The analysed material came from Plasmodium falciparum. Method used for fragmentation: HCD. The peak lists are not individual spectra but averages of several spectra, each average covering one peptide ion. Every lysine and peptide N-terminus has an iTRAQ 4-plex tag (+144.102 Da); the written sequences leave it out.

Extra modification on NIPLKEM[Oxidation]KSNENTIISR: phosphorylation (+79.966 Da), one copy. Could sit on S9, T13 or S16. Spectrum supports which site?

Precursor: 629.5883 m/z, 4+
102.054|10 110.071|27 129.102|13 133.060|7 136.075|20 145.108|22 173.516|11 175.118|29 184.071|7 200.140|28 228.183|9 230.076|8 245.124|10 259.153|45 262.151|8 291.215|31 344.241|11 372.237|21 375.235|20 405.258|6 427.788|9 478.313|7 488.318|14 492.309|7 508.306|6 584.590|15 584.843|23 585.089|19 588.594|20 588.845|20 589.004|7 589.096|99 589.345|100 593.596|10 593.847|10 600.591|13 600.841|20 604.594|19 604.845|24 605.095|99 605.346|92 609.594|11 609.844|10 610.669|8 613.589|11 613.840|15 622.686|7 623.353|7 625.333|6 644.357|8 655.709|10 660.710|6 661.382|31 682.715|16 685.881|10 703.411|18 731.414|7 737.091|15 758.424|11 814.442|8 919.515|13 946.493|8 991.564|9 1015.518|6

Localization to S9 is in line with y6 at 703.411 and y8 at 946.493; localization to T13 is not. y3 at 375.235, y4 at 488.318 and y6 at 703.411 can be matched with the modification on S9, but not with it on S16. S9 bears the modification, and the peptide is NIPLKEM[Oxidation]KS[Phospho]NENTIISR.

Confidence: confident
Labelled peaks: 102.054 imm. E, 145.108 intact tag, 175.118 y1, 245.124 y2-NH3, 259.153 b1, 262.151 y2, 344.241 a2, 372.237 b2, 375.235 y3, 427.788 b5(2+), 488.318 y4, 492.309 b6(2+), 605.095 precursor-H3PO4(4+), 605.346 precursor-H3PO4(4+) M+1, 613.589 precursor-CH4SO(4+), 613.840 precursor-CH4SO(4+) M+1, 625.333 precursor-NH3(4+), 644.357 y10-H3PO4(2+), 703.411 y6, 814.442 y7-H2O, 946.493 y8, 1015.518 y9-H3PO4